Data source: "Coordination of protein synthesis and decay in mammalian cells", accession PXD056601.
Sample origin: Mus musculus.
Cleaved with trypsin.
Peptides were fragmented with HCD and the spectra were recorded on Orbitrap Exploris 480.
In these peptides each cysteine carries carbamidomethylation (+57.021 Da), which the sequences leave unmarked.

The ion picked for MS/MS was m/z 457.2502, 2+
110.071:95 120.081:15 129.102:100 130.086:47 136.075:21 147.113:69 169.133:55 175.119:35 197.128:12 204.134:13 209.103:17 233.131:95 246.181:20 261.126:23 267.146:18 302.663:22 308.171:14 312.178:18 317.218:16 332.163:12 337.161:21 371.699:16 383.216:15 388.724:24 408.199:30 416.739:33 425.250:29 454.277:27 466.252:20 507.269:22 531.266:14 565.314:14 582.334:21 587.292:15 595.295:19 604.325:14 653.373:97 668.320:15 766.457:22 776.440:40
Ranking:
* M[Oxidation]LAQHAVK 99%
Chemical formula: C39H68N12O11S
Monoisotopic mass: 912.4851 Da
Precursor mass error: +0.8 ppm
Backbone bonds with an ion: 7 of 7
Source protein: Dolichyl-diphosphooligosaccharide--protein glycosyltransferase subunit 2 (Rpn2, Q9DBG6)
Protein's organism: Mus musculus
Observed mass: 912.486 Da
Marked peaks: Imm-H = 110.071; y_1-18 = 129.102; y_1-17 = 130.086; y_1 = 147.113; b_2-64 = 197.128; int HA = 209.103; a_2 = 233.131; y_2 = 246.181; b_2 = 261.126; int HAV = 308.171; y_3 = 317.218; b_3 = 332.163; int AQH = 337.161; int AQHA = 408.199; parent-64^2 = 425.250; y_4 = 454.277; y_5-17 = 565.314; y_5 = 582.334; y_6 = 653.373; b_6 = 668.320; y_7 = 766.457